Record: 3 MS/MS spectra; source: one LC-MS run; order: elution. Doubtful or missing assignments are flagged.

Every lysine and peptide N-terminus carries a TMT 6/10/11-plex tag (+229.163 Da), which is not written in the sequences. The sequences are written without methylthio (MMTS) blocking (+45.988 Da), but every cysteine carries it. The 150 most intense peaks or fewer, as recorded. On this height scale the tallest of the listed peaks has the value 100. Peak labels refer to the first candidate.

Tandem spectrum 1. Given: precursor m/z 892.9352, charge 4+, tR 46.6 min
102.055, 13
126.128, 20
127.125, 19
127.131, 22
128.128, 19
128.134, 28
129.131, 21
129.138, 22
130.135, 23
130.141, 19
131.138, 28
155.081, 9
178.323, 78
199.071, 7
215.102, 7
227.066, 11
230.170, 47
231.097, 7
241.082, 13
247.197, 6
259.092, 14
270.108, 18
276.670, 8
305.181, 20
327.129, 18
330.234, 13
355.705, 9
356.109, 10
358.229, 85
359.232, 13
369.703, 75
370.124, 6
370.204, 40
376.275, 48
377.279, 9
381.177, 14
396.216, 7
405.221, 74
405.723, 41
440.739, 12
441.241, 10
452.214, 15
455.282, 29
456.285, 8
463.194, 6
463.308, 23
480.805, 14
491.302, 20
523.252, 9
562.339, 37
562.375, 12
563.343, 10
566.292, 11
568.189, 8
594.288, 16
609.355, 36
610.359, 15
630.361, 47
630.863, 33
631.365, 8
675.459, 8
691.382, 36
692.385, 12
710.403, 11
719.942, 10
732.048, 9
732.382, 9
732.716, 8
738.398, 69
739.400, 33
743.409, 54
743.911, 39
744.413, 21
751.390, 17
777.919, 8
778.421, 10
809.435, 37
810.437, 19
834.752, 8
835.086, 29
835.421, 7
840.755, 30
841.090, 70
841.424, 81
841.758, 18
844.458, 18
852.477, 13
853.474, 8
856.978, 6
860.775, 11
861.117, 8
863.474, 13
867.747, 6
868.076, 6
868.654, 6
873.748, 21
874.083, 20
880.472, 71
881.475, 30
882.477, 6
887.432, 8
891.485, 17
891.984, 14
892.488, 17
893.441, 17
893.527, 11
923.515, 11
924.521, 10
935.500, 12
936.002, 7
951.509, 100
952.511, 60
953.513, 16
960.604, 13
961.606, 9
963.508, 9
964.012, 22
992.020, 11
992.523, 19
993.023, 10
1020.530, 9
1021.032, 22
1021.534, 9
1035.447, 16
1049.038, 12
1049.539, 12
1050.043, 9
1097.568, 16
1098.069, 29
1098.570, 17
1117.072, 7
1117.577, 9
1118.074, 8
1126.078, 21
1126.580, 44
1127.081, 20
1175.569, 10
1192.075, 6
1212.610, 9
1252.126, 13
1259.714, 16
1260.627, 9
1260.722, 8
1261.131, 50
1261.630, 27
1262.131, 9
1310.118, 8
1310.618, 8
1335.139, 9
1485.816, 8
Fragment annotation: 376.275 y1 +K, 463.308 y2 +S, 562.375 y3 +V, 675.459 y4 +L, 960.604 y6 +RE, 480.805 y6^2, 1259.714 y9 +PSD, 630.361 y9^2, 1485.816 y11 +PE, 743.409 y11^2, 358.229 b2 +GA, 455.282 b3 +P, 609.355 b5 +PG, 738.398 b6 +E, 809.435 b7 +A, 880.472 b8 +A, 951.509 b9 +A, 777.919 y12-98^2, 963.508 y17-98^2, 992.020 y18-98^2, 1020.530 y19-98^2, 1049.038 y20-98^2, 1097.568 y21-98^2, 1126.078 y22-98^2, 1260.627 y25-98^2, 330.234 a2, 710.403 a6, 852.477 a8, 923.515 a9, 270.108 internal PGD, 327.129 internal PGDG, 381.177 internal PPGE, 452.214 internal PPGEA, 523.252 internal PPGEAA, 102.055 imm(E), 230.170 cleaved tag, 126.128 reporter, 127.125 reporter, 127.131 reporter, 128.128 reporter, 128.134 reporter, 129.131 reporter, 129.138 reporter, 130.135 reporter, 130.141 reporter, 131.138 reporter, 359.232 b2 M+1, 377.279 y1 M+1, 456.285 b3 M+1, 610.359 b5 M+1, 630.863 y9^2 M+1, 631.365 y9^2 M+2, 739.400 b6 M+1, 743.911 y11^2 M+1, 744.413 y11^2 M+2, 778.421 y12-98^2 M+1, 810.437 b7 M+1, 853.474 a8 M+1, 881.475 b8 M+1, 882.477 b8 M+2, 924.521 a9 M+1, 952.511 b9 M+1, 953.513 b9 M+2, 961.606 y6 M+1, 992.523 y18-98^2 M+1, 993.023 y18-98^2 M+2, 1021.032 y19-98^2 M+1, 1021.534 y19-98^2 M+2, 1049.539 y20-98^2 M+1, 1050.043 y20-98^2 M+2, 1098.069 y21-98^2 M+1, 1098.570 y21-98^2 M+2, 1126.580 y22-98^2 M+1, 1127.081 y22-98^2 M+2, 1260.722 y9 M+1
Peptide: GAPPGEAAAPGDGPGGGGSGGLS(ph)PEPSDRELVSK
Posterior probability: 95%
Theoretical neutral mass: 3567.7248 Da; Mass error: -3.7 ppm; Intensity explained: 56%; Bond coverage: 14 of 33; Source protein: Starch-binding domain-containing protein 1 (Stbd1, Q8C7E7); Position in protein: 42-75

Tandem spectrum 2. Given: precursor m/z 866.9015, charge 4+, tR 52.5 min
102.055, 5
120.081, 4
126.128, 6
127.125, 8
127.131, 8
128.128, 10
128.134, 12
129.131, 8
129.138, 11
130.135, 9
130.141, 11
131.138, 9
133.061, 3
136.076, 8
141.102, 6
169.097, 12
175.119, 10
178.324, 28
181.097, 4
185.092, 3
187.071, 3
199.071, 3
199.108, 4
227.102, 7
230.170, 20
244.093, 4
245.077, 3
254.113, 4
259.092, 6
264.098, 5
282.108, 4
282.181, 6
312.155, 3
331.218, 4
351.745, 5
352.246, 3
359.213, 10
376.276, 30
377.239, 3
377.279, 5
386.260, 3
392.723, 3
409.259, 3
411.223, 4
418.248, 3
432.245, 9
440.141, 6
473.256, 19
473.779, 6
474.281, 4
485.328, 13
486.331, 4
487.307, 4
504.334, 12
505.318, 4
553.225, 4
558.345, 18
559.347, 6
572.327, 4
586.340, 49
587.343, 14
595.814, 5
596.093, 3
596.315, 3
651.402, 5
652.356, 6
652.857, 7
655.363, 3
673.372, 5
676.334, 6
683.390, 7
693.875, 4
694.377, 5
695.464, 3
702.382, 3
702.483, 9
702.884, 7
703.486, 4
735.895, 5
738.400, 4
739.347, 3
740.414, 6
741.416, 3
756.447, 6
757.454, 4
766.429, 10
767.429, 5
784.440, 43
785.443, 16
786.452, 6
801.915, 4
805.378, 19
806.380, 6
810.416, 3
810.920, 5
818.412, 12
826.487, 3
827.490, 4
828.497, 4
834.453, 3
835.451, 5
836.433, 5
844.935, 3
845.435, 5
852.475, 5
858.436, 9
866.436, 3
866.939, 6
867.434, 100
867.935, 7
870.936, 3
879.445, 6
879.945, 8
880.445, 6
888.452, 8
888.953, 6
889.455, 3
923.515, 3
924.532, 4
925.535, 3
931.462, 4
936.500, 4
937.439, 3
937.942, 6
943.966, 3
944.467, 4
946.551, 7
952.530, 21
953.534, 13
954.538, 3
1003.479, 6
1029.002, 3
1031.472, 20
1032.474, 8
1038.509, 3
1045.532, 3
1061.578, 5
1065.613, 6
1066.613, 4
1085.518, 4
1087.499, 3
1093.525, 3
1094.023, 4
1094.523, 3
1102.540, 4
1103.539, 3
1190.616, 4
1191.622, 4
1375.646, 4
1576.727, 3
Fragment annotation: 175.119 y1 +R, 702.483 y4 +VKA, 351.745 y4^2, 409.259 y5^2 +D, 946.551 y6 +E, 473.779 y6^2, 1061.578 y7 +D, 1190.616 y8 +E, 595.814 y8^2, 652.356 y9^2 +I, 702.884 y10^2 +T, 937.439 y14^2, 359.213 b1 +E, 473.256 b2 +N, 586.340 b3 +I, 683.390 b4 +P, 784.440 b5 +T, 952.530 b7 +PA, 1065.613 b8 +L, 693.875 y10-18^2, 801.915 y12-17^2, 844.935 y13-98^2, 888.452 y14-98^2, 766.429 b5-18, 331.218 a1, 558.345 a3, 756.447 a5, 924.532 a7, 282.181 internal PAL, 411.223 internal PALE, 102.055 imm(E), 230.170 cleaved tag, 126.128 reporter, 127.125 reporter, 127.131 reporter, 128.128 reporter, 128.134 reporter, 129.131 reporter, 129.138 reporter, 130.135 reporter, 130.141 reporter, 131.138 reporter, 352.246 y4^2 M+1, 474.281 y6^2 M+1, 559.347 a3 M+1, 587.343 b3 M+1, 596.315 y8^2 M+1, 652.857 y9^2 M+1, 694.377 y10-18^2 M+1, 703.486 y4 M+1, 757.454 a5 M+1, 767.429 b5-18 M+1, 785.443 b5 M+1, 786.452 b5 M+2, 845.435 y13-98^2 M+1, 888.953 y14-98^2 M+1, 889.455 y14-98^2 M+2, 925.535 a7 M+1, 937.942 y14^2 M+1, 953.534 b7 M+1, 954.538 b7 M+2, 1066.613 b8 M+1, 1191.622 y8 M+1
Peptide: ENIPTPALES(ph)TESS(ph)NTTIEDEDVKAR
Posterior probability: 30%
Other contenders: ENIPTPALEST(ph)ESS(ph)NTTIEDEDVKAR (prob. 20%); ENIPTPALES(ph)TESSNTT(ph)IEDEDVKAR (prob. 10%); ENIPTPALES(ph)TESSNT(ph)TIEDEDVKAR (prob. 10%)
Localization is not certain.

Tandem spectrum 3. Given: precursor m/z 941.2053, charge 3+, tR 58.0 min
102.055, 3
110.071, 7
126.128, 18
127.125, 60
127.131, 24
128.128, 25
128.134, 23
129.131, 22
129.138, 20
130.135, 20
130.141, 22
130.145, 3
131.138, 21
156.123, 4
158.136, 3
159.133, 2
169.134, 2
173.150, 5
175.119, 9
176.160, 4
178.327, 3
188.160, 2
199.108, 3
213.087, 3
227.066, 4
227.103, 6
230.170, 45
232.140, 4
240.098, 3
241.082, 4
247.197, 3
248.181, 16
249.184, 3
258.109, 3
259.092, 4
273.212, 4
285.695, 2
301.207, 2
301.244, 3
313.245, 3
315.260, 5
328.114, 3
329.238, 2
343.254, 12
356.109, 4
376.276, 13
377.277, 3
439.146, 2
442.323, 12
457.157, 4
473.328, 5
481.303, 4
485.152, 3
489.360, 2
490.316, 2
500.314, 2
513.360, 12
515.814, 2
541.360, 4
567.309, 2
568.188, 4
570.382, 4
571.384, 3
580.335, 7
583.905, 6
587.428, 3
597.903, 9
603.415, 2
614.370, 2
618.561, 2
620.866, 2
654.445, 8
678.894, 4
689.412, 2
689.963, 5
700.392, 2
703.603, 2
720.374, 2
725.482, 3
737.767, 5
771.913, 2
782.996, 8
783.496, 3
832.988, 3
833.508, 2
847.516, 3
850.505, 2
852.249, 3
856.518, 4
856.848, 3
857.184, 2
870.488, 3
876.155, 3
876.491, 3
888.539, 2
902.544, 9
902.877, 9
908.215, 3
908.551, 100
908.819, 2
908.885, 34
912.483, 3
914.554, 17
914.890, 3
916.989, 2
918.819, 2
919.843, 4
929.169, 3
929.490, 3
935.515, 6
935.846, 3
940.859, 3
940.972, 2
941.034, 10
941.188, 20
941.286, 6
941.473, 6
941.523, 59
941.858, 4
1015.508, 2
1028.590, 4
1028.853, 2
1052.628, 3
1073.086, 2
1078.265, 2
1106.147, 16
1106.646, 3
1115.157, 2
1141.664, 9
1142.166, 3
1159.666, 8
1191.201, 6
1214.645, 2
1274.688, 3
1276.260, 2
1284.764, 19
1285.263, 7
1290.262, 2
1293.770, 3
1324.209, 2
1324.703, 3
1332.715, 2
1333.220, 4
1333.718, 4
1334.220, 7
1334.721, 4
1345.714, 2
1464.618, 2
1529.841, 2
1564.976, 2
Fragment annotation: 175.119 y1 +R, 603.415 y3 +AK, 481.303 y7^2, 343.254 b1 +I, 442.323 b2 +V, 513.360 b3 +A, 541.360 b7^2, 597.903 b8^2 +I, 654.445 b9^2 +L, 689.963 b10^2 +A, 725.482 b11^2 +A, 1564.976 b12 +D, 782.996 b12^2, 847.516 b13^2 +E, 515.814 y8-98^2, 1159.666 y9-98, 580.335 y9-98^2, 1274.688 y10-98, 1529.841 y13-98, 1106.147 y18-98^2, 1141.664 y19-98^2, 1191.201 y20-98^2, 315.260 a1, 908.551 p-98^3, 258.109 internal AAD, 102.055 imm(E), 230.170 cleaved tag, 126.128 reporter, 127.125 reporter, 127.131 reporter, 128.128 reporter, 128.134 reporter, 129.131 reporter, 129.138 reporter, 130.135 reporter, 130.141 reporter, 130.145 reporter, 131.138 reporter, 783.496 b12^2 M+1, 908.885 p-98^3 M+1, 1106.646 y18-98^2 M+1, 1142.166 y19-98^2 M+1
Peptide: IVAPGKGILAADES(ph)TGSIAKR
Posterior probability: 65%
Other contenders: IVAPGKGILAADESTGS(ph)IAKR (prob. 15%); IVAPGKGILAADEST(ph)GSIAKR (prob. 10%)
Localization is not certain.

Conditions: The sample material stems from Mus musculus. Experimental condition: strain: C57BL/6J; material: quadriceps muscle; extract: TiO2 phosphopeptide enrichment (acetyl-lysine flow-through); sex: male; mixed groups: young, aged, aged + Corylin, pooled reference. Proteolysis: trypsin. The experiment used Orbitrap Fusion Lumos as its mass spectrometer.